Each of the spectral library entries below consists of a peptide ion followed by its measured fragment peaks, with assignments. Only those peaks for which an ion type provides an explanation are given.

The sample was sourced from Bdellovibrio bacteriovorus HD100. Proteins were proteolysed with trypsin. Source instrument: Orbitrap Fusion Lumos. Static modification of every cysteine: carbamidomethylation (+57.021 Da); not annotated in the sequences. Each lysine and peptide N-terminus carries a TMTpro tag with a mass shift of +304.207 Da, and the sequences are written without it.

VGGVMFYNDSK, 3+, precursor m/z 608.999
120.081	226	immonium F
136.075	291	immonium Y
305.214	230	whole tag
376.286	22	a1
393.141	28	internal YND
404.283	83	b1
451.319	999	y1
461.303	44	b2
518.326	128	b3
538.351	256	y2
589.398	129	a4
617.394	524	b4
635.369	42	y3-H2O
653.378	151	y3
720.437	48	a5
748.433	509	b5
750.395	76	y4-NH3
767.418	158	y4
867.507	59	a6
895.504	177	b6
912.465	22	y5-H2O
913.462	41	y5-NH3
930.489	26	y5
Conf.: 99%